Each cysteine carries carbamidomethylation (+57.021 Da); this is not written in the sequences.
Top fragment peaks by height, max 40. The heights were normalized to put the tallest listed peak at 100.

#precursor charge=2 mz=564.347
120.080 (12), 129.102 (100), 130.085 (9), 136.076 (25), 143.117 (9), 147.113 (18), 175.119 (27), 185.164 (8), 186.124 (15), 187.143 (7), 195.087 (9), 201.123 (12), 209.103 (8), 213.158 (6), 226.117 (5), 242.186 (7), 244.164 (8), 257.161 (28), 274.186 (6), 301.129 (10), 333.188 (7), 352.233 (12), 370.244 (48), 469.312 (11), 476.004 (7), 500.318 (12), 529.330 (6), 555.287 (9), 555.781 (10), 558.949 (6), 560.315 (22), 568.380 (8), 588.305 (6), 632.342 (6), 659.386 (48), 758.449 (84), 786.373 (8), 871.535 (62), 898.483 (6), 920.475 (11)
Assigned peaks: 175.119 -> y1 | 185.164 -> internal-IV-28 | 186.124 -> internal-GK | 213.158 -> internal-IV | 242.186 -> internal-KI | 257.161 -> b3 | 333.188 -> y3 | 352.233 -> b4-18 | 370.244 -> b4 | 469.312 -> b5 | 500.318 -> y9^2+ | 560.315 -> y5 | 568.380 -> b6 | 659.386 -> y6 | 758.449 -> y7 | 871.535 -> y8
Putative peptide: AGKIVVNLTGR (99%)
Mods: none
Calculated monoisotopic mass: 1126.6822 Da
Protein match: Small ribosomal subunit protein uS8 (RPS15A, P62244)
Protein positions: 58-68
Organism: Homo sapiens
Stretches of unproven order: A1-G2, N7-L8, T9-G10

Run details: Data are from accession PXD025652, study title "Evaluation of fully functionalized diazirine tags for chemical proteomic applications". This one is from Homo sapiens. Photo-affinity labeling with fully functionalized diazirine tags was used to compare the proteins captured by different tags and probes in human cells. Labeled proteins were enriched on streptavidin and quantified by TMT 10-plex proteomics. The proteins underwent trypsin digestion. Mass spectrometer: Orbitrap Fusion Lumos. Fragmentation method: HCD.